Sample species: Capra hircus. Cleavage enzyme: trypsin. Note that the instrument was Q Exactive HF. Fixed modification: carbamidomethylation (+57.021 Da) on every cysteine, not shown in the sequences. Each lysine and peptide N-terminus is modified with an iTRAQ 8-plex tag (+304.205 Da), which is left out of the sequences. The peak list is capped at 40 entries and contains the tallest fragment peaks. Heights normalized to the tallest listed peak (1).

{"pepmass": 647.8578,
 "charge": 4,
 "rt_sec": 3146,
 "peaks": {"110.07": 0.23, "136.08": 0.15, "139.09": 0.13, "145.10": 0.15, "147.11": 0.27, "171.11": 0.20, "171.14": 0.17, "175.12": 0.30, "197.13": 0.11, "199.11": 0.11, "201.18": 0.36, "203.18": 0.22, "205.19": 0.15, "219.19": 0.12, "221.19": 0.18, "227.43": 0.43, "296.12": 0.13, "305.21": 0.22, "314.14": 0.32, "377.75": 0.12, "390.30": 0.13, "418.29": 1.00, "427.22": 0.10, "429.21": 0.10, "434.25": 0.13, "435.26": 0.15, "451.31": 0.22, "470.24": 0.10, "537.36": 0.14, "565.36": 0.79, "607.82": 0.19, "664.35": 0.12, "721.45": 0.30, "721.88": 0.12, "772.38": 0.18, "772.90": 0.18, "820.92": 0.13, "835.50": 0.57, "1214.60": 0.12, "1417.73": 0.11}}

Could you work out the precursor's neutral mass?
2587.402 Da, obtained as 4 × (m/z − 1.00728).

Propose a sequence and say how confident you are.
1. LFVGNLPTDITEDDFKR: secure

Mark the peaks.
175.12	y_1
377.75	y_3^2
435.26	y_4^2
607.82	y_7^2
664.35	y_8^2
721.88	y_9^2
772.38	y_10^2
820.92	y_11^2
418.29	b_1
565.36	b_2
721.45	b_4
835.50	b_5
390.30	a_1
537.36	a_2
171.11	PT-CO internal
199.11	PT internal
296.12	PTD-H2O internal
314.14	PTD internal
427.22	LPTD internal

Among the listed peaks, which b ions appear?
b1, b2, b4 and b5.

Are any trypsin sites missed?
1, after K16.

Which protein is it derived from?
Paraspeckle component 1 (PSPC1, A0A452EWV1), residues 81 to 97.

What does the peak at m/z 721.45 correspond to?
Peak at m/z 721.45, assigned b_4: the first 4 residues (LFVG), charge 1+.